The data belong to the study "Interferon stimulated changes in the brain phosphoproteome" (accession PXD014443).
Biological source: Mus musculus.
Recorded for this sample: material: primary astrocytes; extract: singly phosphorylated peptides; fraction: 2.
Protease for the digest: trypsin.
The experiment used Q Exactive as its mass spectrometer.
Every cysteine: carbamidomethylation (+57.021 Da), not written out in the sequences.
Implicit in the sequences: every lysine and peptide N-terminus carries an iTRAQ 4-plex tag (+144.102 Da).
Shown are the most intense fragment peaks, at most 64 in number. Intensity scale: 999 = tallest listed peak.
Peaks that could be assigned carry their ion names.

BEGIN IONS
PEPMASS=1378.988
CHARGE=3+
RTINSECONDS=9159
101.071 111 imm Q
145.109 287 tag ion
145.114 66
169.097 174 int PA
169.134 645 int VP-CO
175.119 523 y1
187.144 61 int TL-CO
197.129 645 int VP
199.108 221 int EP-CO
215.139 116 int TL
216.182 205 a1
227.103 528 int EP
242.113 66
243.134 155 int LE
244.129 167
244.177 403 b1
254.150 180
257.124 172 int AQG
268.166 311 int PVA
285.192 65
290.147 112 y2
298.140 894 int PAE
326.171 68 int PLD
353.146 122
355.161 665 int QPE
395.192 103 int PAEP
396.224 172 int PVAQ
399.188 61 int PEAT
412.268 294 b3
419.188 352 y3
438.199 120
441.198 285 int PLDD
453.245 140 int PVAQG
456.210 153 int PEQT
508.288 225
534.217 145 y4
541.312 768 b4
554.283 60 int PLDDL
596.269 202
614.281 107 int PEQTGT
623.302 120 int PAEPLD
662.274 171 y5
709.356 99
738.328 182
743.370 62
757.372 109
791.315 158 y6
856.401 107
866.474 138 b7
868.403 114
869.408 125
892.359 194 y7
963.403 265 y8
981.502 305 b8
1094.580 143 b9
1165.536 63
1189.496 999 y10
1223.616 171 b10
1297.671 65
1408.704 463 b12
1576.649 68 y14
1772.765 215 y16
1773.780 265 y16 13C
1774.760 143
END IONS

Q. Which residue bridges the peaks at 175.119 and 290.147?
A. A difference of 115.028 is observed; it matches aspartate (D), residue mass 115.027.

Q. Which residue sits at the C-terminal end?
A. Arginine [R].

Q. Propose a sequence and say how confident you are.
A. VPAEPLDDLEGQPEQTGTLEVPVAQGMPEATEQDEDR [confident, 99%]

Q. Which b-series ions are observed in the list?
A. b1, b3, b4, b7, b8, b9, b10 and b12.

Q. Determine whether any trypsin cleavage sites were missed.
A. Zero.

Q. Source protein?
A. Nestin (Nes, Q6P5H2), residues 1298 to 1334.